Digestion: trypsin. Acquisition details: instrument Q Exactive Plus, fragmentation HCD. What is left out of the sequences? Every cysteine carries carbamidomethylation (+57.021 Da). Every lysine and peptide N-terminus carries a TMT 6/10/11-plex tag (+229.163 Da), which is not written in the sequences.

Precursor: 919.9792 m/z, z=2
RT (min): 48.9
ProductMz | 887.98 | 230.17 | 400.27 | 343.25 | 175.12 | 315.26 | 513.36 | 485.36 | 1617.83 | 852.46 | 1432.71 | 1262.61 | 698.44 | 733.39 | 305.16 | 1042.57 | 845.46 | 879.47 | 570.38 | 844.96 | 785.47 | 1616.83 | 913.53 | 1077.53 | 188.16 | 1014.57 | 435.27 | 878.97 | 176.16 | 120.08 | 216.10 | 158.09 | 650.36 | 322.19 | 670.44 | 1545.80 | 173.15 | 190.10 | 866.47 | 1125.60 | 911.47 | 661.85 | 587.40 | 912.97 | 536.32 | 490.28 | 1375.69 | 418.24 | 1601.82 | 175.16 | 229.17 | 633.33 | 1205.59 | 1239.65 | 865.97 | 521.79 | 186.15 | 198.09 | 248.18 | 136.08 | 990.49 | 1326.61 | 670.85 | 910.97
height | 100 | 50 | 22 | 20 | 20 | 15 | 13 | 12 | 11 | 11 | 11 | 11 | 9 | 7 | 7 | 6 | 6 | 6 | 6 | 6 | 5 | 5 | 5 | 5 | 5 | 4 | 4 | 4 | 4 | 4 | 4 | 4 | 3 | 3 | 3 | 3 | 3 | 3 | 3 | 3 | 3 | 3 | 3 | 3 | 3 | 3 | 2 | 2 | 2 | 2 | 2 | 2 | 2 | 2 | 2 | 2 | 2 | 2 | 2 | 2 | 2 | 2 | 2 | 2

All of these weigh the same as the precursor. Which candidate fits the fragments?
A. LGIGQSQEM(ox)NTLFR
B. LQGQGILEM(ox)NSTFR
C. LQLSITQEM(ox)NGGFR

Candidate A, LGIGQSQEM(ox)NTLFR. Matched fragment ions of the b and y series: 14 for A, 3 for B and 3 for C.

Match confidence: 99%
Ions assigned:
ion	m/z
y1	175.12
y2	322.19
y3	435.27
y4	536.32
y5	650.36
y11	1326.61
b1	343.25
b2	400.27
b3	513.36
b4	570.38
b5	698.44
b6	785.47
b7	913.53
b8	1042.57
y1-NH3	158.09
y2-NH3	305.16
y3-NH3	418.24
y5-NH3	633.33
y6-CH4SO	733.39
y8-CH4SO	990.49
y9-CH4SO	1077.53
y10-CH4SO	1205.59
y11-CH4SO	1262.61
y12-CH4SO	1375.69
y13-CH4SO	1432.71
b9-CH4SO	1125.60
b10-CH4SO	1239.65
a1	315.26
a3	485.36
a5	670.44
a8	1014.57
precursor-CH4SO++	887.98
precursor-H2O++	910.97
precursor-NH3++	911.47
imm F	120.08
whole tag	230.17